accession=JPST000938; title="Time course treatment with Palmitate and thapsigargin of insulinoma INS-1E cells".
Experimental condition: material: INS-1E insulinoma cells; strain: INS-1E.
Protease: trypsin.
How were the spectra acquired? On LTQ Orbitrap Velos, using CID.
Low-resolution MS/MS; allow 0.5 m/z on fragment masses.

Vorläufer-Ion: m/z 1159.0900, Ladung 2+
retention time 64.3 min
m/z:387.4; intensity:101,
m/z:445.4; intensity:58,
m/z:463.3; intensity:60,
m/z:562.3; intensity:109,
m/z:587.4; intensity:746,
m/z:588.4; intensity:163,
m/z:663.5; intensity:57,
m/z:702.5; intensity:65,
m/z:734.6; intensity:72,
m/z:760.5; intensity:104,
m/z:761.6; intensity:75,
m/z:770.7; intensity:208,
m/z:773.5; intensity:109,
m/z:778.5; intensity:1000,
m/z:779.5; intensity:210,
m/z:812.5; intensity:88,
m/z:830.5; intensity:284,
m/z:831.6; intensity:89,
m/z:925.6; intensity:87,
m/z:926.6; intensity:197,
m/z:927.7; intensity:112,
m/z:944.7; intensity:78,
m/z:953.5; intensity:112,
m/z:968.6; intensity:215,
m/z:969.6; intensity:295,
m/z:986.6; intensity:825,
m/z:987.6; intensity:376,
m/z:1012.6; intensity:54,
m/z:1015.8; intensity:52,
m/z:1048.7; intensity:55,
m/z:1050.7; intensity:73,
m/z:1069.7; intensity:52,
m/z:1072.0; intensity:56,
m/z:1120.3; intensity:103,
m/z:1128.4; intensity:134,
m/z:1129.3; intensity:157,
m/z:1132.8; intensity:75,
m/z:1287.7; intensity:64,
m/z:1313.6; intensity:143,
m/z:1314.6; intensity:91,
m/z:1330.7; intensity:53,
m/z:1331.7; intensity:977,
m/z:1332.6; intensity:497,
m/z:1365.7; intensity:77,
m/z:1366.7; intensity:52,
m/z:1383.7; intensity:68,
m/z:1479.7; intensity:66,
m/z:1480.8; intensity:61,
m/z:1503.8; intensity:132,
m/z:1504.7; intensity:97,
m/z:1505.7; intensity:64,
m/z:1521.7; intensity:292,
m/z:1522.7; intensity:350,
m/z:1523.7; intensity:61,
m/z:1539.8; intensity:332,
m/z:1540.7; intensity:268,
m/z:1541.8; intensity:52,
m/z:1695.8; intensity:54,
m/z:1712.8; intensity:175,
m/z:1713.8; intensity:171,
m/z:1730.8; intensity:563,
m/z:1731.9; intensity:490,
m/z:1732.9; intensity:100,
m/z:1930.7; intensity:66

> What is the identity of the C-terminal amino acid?
Residue: arginine (R).

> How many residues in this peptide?
It contains 19 residues.

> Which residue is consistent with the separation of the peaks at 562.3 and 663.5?
A difference of 101.2 is observed; it matches threonine (T), residue mass 101.0.

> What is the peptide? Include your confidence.
[+304.2054]-GTVTDFSGFDGRADAEVLR (almost certain)

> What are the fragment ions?
y(3) = 387.4, b(2)-H2O = 445.4, b(2) = 463.3, b(3) = 562.3, y(5) = 587.4, y(5) isotope = 588.4, b(4) = 663.5, y(6) = 702.5, b(5)-H2O = 760.5, y(14)++ = 770.7, y(7) = 773.5, b(5) = 778.5, b(5) isotope = 779.5, b(6) = 925.6, y(9)-H2O = 968.6, y(18)-H2O++ or y(9)-NH3 = 969.6, y(9) = 986.6, y(9) isotope = 987.6, b(7) = 1012.6, b(8) = 1069.7, b(18)++ = 1072.0, y(12)-H2O = 1287.7, b(10)-H2O = 1313.6, b(10)-H2O isotope = 1314.6, b(10) = 1331.7, b(10) isotope = 1332.6, y(14)-H2O = 1521.7, y(14)-NH3 = 1522.7, y(14)-NH3 isotope = 1523.7, y(14) = 1539.8, y(14) isotope = 1540.7, b(14)-H2O = 1712.8, b(14) = 1730.8, b(14) isotope = 1731.9

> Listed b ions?
b2, b3, b4, b5, b6, b7, b8, b10, b14 and b18.

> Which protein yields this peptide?
Annexin A5 (Anxa5, P14668, Rattus norvegicus), residues 5 to 23.